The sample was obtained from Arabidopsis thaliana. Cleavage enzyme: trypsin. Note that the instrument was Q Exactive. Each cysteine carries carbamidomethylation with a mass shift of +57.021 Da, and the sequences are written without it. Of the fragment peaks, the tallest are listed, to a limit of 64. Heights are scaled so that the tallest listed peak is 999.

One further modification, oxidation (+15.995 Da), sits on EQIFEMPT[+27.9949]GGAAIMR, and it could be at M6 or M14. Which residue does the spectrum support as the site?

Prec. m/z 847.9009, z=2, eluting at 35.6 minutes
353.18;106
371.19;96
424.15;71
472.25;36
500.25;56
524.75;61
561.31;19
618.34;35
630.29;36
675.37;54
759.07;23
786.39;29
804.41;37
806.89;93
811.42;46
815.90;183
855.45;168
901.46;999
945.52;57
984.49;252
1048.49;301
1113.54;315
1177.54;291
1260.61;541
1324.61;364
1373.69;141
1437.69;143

M6 carries the modification: EQIFEM[+15.9949]PT[+27.9949]GGAAIMR. ion(s): y7+ at 675.37, y8+ at 804.41 and y9+ at 901.46 | fits: M6 | does not fit: M14.

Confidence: strong, 90%
Assignments:
b3-H2O+	353.18
b3+	371.19
b4-H2O+	500.25
y10++	524.75
y6+	618.34
y7+	675.37
y8-H2O+	786.39
y8+	804.41
parent-CH4SO++	815.90
y9+	901.46
y10-CH4SO+	984.49
y10+	1048.49
y11-CH4SO+	1113.54
y11+	1177.54
y12-CH4SO+	1260.61
y12+	1324.61
y13-CH4SO+	1373.69
y13+	1437.69